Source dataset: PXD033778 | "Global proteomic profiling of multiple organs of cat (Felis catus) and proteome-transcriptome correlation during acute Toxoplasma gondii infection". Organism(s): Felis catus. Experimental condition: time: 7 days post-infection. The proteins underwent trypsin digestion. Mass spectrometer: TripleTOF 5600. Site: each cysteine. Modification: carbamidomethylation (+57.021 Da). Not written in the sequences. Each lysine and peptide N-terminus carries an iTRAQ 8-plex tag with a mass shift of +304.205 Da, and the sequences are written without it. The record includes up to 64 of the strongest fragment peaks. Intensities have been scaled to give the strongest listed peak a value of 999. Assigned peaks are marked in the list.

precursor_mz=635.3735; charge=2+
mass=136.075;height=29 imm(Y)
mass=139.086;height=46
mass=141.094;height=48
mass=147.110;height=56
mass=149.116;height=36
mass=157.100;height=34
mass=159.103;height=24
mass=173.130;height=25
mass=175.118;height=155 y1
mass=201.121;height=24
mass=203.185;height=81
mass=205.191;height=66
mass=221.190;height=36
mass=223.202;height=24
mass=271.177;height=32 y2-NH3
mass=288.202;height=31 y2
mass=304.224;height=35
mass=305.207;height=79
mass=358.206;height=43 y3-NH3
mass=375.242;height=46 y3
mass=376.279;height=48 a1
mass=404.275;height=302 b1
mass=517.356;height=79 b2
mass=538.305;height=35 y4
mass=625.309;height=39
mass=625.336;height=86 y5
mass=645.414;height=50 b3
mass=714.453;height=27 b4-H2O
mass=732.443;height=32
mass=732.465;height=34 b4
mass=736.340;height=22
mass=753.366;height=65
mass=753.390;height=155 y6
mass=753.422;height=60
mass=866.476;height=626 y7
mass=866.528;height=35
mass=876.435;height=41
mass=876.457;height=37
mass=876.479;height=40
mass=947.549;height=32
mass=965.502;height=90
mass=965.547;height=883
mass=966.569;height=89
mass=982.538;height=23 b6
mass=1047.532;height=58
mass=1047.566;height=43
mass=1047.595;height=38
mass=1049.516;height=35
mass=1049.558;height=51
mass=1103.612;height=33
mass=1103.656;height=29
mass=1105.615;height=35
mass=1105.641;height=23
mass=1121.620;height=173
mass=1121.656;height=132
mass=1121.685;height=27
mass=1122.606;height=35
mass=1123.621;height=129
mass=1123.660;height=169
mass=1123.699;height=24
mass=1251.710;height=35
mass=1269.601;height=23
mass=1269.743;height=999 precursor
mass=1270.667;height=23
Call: VIQSYSIR
Posterior probability: 0.99
PTMs: only the fixed ones | Formula: C50[13C]7H96N15[15N]O16 | Monoisotopic mass: 1268.7395 Da | Share of listed intensity explained: 47% | Bond coverage: 7 of 7 | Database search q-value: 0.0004 | From protein: Actinin alpha 2 (ACTN2, A0ABI7XGL5) | Taxon: Felis catus | Observed mass: 1268.732 Da | Residues the ladder does not order: none